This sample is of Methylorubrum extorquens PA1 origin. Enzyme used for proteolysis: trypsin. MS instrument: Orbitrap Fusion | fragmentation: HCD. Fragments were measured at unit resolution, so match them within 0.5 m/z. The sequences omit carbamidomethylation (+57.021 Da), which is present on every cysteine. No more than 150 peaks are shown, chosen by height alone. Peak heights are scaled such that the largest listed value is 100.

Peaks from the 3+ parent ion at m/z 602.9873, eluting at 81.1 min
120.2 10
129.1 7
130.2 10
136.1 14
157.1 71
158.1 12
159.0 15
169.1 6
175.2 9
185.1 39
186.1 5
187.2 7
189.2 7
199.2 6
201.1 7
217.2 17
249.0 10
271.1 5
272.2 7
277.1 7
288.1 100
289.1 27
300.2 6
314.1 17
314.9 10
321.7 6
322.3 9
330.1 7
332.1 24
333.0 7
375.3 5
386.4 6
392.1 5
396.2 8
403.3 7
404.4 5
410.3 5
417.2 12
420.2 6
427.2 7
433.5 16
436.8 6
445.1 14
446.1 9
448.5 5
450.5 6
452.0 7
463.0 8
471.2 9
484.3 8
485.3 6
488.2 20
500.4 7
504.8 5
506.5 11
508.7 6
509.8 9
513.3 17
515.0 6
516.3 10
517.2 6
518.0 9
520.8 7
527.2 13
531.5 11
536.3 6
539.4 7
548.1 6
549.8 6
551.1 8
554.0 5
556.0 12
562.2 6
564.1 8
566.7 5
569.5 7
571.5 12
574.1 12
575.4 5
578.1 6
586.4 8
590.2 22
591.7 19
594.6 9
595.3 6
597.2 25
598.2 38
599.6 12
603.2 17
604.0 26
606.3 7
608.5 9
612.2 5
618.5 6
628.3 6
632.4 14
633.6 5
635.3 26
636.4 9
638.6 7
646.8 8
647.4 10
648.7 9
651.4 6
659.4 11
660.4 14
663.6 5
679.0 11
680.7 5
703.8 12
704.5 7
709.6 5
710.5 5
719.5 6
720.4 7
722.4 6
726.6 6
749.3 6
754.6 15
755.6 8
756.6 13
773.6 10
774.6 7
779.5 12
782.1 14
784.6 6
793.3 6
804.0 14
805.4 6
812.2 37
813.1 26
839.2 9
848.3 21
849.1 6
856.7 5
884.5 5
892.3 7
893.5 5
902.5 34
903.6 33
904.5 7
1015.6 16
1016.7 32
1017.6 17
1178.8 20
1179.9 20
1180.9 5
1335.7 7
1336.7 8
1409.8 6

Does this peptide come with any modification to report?
None to report.

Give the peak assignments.
136.1 imm(Y), 157.1 a2 or y1-H2O, 175.2 y1, 185.1 b2, 272.2 a3, 288.1 y2, 300.2 b3, 403.3 y3, 513.3 y4-H2O, 516.3 b5, 518.0 b9++, 531.5 y4, 590.2 y9++, 597.2 precursor-H2O+++, 660.4 y5, 703.8 y11++, 754.6 y12++, 773.6 y6, 812.2 y13++, 902.5 y7, 1015.6 y8, 1178.8 y9

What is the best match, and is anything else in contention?
LADTDLYIEIEKDLR
P(correct): 99%

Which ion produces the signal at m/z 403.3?
m/z 403.3 is assigned as y3, that is, the last 3 residues (DLR), charge 1+.

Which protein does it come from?
Urease subunit alpha (ureC, A0A1S1P8W5), residues 23 to 37.

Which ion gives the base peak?
m/z 288.1 represents y2, namely the last 2 residues (LR), charge 1+.

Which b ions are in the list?
b2, b3, b5 and b9.